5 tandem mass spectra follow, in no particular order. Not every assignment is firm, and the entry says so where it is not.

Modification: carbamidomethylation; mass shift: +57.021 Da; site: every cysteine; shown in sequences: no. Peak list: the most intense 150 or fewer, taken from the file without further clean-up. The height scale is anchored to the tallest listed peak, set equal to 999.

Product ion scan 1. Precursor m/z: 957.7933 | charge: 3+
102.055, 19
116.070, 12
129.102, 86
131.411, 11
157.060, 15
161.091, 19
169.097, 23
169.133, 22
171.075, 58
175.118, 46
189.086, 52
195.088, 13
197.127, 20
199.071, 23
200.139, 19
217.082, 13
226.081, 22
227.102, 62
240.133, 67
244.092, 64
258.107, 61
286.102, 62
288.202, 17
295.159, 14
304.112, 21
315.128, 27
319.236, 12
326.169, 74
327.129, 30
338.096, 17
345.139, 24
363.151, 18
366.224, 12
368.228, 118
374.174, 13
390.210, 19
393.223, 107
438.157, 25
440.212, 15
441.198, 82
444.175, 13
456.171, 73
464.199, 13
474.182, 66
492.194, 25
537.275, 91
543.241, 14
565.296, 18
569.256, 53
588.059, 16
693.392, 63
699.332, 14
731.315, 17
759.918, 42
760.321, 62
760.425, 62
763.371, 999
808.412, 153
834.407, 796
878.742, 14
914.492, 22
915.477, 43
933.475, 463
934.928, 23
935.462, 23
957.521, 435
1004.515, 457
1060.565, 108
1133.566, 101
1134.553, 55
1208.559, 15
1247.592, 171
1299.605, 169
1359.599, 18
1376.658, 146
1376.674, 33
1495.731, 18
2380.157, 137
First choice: unidentified
Measured neutral mass: 2870.358 Da

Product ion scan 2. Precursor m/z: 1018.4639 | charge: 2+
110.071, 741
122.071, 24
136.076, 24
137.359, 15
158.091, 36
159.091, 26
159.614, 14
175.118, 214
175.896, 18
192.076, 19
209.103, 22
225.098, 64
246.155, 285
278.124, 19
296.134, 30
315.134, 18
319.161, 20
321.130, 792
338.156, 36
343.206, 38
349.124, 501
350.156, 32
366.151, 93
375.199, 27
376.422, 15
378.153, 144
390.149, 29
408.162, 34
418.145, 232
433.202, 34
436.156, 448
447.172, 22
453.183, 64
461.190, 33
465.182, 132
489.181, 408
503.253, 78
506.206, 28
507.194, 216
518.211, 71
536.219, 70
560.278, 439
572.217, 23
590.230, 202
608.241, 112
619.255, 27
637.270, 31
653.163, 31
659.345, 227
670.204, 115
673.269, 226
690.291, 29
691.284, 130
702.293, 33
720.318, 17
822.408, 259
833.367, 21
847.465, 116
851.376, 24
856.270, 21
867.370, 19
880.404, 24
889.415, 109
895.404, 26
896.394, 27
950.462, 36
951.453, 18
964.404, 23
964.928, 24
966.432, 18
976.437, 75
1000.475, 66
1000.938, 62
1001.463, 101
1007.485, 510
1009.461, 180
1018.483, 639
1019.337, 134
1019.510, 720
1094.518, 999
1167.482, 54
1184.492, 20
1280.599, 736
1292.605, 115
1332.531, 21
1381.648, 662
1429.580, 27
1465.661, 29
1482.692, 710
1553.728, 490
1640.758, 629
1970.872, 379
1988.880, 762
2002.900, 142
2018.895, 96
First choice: no confident match
Measured neutral mass: 2034.913 Da

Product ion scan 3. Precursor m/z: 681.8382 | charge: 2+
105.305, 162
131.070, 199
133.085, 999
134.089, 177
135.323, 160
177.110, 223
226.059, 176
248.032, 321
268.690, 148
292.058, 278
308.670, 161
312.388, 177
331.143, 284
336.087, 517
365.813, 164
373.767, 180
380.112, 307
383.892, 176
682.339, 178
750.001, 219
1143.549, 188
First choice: no confident match
Measured neutral mass: 1361.662 Da

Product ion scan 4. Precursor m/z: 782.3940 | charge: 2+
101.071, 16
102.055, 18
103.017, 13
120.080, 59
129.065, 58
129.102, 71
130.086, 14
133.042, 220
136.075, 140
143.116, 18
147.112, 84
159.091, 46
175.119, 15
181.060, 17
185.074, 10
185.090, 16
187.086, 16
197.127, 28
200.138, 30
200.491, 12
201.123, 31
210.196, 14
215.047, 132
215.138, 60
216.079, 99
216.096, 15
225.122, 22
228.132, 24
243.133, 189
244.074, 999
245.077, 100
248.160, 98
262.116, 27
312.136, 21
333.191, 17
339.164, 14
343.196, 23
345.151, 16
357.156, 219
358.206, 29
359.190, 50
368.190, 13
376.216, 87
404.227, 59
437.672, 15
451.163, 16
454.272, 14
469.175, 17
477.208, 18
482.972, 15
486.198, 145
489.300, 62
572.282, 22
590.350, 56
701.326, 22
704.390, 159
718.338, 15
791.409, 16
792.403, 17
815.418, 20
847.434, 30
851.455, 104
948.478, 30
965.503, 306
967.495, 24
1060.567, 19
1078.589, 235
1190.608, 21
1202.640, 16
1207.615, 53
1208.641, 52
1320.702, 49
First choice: no peptide assigned
Measured neutral mass: 1562.773 Da

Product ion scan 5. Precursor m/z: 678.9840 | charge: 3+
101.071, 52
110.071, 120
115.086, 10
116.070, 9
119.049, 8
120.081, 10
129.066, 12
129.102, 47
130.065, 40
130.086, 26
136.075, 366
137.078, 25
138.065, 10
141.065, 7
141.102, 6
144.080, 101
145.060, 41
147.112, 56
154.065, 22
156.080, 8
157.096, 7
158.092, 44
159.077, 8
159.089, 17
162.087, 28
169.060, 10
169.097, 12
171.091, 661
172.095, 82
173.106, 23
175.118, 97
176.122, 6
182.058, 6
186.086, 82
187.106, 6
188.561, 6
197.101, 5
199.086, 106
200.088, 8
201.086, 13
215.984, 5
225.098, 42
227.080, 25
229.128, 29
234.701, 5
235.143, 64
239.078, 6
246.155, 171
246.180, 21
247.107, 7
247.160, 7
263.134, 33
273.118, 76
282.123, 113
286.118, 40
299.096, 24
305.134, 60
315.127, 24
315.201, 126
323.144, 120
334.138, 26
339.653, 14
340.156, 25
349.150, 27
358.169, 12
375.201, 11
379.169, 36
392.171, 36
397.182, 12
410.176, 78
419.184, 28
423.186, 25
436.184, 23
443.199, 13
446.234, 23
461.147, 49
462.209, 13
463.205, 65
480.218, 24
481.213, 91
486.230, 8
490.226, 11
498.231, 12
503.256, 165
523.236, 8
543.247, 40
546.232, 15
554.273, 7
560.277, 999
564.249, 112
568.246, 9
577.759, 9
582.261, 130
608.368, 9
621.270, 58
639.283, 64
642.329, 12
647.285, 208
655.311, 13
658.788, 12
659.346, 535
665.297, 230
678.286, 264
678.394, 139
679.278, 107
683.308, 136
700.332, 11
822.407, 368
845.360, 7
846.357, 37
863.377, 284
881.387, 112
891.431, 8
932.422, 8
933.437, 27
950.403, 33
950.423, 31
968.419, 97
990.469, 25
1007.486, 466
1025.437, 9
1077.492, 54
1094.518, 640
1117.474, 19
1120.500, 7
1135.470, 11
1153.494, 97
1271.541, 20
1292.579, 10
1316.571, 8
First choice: no reliable match
Measured neutral mass: 2033.930 Da

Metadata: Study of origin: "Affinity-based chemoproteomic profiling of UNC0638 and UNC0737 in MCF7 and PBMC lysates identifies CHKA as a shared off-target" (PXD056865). Source organism: Homo sapiens. Digestion of the proteins employed trypsin. MS instrument: Q Exactive. Processing: isotope clusters collapsed and converted to charge 1; other peaks left as measured.